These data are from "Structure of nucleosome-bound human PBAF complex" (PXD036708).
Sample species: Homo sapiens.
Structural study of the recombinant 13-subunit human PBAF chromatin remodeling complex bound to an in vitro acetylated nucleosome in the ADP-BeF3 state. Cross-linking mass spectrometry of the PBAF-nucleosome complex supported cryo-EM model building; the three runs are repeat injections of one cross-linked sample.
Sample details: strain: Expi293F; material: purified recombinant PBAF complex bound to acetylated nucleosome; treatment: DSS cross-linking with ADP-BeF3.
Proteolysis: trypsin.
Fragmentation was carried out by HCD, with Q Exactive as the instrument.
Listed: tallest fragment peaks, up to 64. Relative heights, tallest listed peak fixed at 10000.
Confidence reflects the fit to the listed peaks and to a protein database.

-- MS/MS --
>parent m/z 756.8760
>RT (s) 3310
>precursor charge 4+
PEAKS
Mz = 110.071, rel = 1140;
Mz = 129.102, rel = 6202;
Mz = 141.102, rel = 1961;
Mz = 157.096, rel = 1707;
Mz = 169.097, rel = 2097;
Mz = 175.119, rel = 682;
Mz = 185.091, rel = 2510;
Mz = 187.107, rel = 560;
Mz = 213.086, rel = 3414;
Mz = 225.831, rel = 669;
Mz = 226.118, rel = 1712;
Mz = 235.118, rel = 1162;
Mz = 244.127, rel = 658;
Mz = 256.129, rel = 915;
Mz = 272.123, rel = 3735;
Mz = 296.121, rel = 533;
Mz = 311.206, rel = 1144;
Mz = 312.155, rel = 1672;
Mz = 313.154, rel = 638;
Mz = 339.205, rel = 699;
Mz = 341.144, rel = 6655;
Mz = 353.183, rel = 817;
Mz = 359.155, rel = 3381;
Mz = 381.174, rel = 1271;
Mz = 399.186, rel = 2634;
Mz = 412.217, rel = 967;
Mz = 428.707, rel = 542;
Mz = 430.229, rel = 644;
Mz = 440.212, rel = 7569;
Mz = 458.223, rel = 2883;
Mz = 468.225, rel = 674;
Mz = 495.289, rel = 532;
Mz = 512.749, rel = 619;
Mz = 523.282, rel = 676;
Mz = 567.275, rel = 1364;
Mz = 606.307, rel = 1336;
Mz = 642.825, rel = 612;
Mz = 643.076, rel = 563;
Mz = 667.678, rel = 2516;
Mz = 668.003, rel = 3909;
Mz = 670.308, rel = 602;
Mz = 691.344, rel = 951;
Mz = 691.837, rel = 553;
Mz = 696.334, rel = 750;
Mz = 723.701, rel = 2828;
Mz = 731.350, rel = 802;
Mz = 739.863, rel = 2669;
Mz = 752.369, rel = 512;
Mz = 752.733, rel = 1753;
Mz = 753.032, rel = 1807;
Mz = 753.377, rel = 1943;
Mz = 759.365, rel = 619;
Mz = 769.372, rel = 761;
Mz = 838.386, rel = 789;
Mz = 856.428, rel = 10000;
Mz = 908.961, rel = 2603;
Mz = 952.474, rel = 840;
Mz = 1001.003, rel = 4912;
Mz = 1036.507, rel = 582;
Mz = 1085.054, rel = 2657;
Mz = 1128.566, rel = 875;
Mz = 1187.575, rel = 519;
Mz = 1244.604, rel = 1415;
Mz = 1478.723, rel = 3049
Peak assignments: {"110.07": "immonium H", "129.10": "a1", "141.10": "int(PA-CO)", "157.10": "b1", "169.10": "int(PA)", "175.12": "y1", "185.09": "int(SP)", "187.11": "int(SV)", "213.09": "int(PD)", "226.12": "int(PAG)", "235.12": "int(PH)", "244.13": "a2", "256.13": "int(SPA)", "272.12": "b2", "312.16": "int(VPD)", "341.14": "b3-H2O", "353.18": "int(SPAP)", "359.16": "b3", "399.19": "int(DSVP)", "430.23": "a4", "440.21": "b4-H2O", "458.22": "b4", "523.28": "int(PSPAGI)", "567.28": "int(PDVSPA)", "606.31": "y17+++", "667.68": "y19+++", "670.31": "b6", "691.34": "y12++", "723.70": "y21+++", "731.35": "y13-NH3++", "739.86": "y13++", "752.37": "parent-H2O++++", "769.37": "b7", "838.39": "b8-H2O", "856.43": "y25+++", "908.96": "y17++", "952.47": "y18++", "1001.00": "y19++", "1085.05": "y21++", "1128.57": "y22++", "1187.58": "y10", "1244.60": "y11", "1478.72": "y13"}
Interpretation: (cam)-VDSVPDVSPAPSPAGIPHGSQTIGNHFQR (85%); or none of these (15%)
Mods: carbamidomethylation on the N-terminus; Formula: C131H202N40O43; Monoisotopic mass: 3023.4849 Da; Precursor error: -3.3 ppm; Cleavages seen: 15 of 28; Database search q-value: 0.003; Measured neutral mass: 3023.475 Da; Order not fixed by the main ion series: P5-D6, P9-A10, P13-I16, S20-Q28